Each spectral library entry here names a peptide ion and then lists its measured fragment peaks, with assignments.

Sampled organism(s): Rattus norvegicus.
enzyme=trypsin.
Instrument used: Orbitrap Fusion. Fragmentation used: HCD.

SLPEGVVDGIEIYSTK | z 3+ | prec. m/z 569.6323
```text
1280.669=85 "y12"
1124.590=98 "y10"
1052.619=58
1043.566=49
1025.514=169 "y9"
939.496=57
911.494=79
910.475=133 "y8"
896.436=80
854.434=106 "b9"
853.469=55 "y7"
776.417=60
767.396=61
753.891=101 "y14(2+)"
744.879=51 "y14-H2O(2+)"
740.383=926 "y6"
739.900=53
739.392=51
722.376=116 "y6-H2O"
717.368=62
711.382=67
654.301=195
619.351=61
611.339=401 "y5"
597.281=187
583.317=115 "b6"
574.326=52
565.292=89 "b6-H2O"
551.281=51
498.256=435 "y4"
493.775=83
482.259=165 "int(PEGVV)"
466.231=62 "b5-H2O"
383.192=308 "int(PEGV)"
361.198=76
355.196=179
339.203=57
335.193=288 "y3"
300.154=50 "int(GIE)"
284.124=193 "int(PEG)"
272.122=59 "int(VDG)"
248.161=101 "y2"
243.134=53 "int(IE)"
240.134=66
230.150=48 "y2-H2O"
228.134=73
227.101=213 "int(PE)"
215.139=84 "int(IE-CO)"
201.123=233 "b2"
200.139=154
199.108=114 "int(PE-CO)"
197.129=79
183.113=59 "b2-H2O"
175.119=60
173.128=999 "a2"
171.112=49 "int(GI)"
171.076=65
155.082=55
147.112=165 "y1"
143.118=92 "int(GI-CO)"
136.075=241 "imm(Y)"
129.102=117 "y1-H2O"
120.081=154
110.072=70
```
How sure: confident

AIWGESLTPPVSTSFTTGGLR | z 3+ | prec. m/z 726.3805
```text
1319.693=131 "y13"
1223.618=195
1222.632=263 "y12"
1126.587=48
1125.600=80 "y11"
1091.560=63
1079.625=85
1026.520=338 "y10"
1008.499=48 "y10-H2O"
980.569=376
967.485=75
960.516=50
952.470=208
951.460=63
939.483=152 "y9"
919.474=70
867.695=54
867.483=999
858.434=182 "b8"
840.429=195 "b8-H2O"
838.439=287 "y8"
822.436=115
757.385=59 "b7"
751.411=363 "y7"
735.405=88
674.305=55
660.492=56
660.352=885 "y13(2+)"
656.309=73
651.347=104 "y13-H2O(2+)"
645.325=121
642.339=201
632.362=75
611.825=79 "y12(2+)"
606.332=61
604.341=445 "y6"
585.307=60
567.294=69
557.284=76
551.282=64
503.296=190 "y5"
454.203=128
444.226=53
420.714=49
402.246=107 "y4"
381.214=73 "int(PPVS)"
373.152=114 "int(WGE)"
341.183=49
323.172=52
294.182=106 "int(PPV)"
284.161=77 "int(PVS)"
230.114=88
228.441=66
215.139=90 "int(LT)"
197.129=53 "int(PV)"
185.129=102 "b2"
185.093=66
175.119=108 "y1"
171.114=54 "int(GL)"
169.134=65 "int(PV-CO)"
159.092=410 "imm(W)"
157.133=215 "a2"
136.076=54
120.081=220 "imm(F)"
```
How sure: confident

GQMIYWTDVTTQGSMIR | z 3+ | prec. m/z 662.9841
```text
1262.794=153
1208.593=282 "y11"
1148.711=146
1069.524=166
1036.628=310
1035.628=129
1012.502=227
970.510=147
915.450=234
893.445=550 "y8"
871.467=105
858.432=340
803.897=104
792.400=595 "y7"
761.374=139
724.395=999
691.352=567 "y6"
655.335=112
645.295=121
630.331=267
628.339=276
627.338=110
565.296=164
563.297=689 "y5"
535.269=145
518.817=411
518.321=352
507.258=259
506.758=245
506.272=140 "y4"
482.800=183
460.239=98
430.212=108 "b4"
429.719=122
429.245=121
406.212=100
396.704=103 "y7(2+)"
375.252=98
362.703=268
350.149=203
337.174=105 "y6-H2O(2+)"
329.190=156
317.127=440 "b3"
283.145=102
266.152=99
247.108=146
245.132=125
233.166=98
228.439=171
217.137=162
191.079=108
187.143=104
186.087=763 "b2"
175.119=231 "y1"
169.061=278 "b2-NH3"
167.082=132
159.092=317 "imm(W)"
155.081=103
136.076=347 "imm(Y)"
129.102=244
129.066=157
122.081=161
120.081=400
110.071=189
```
How sure: confident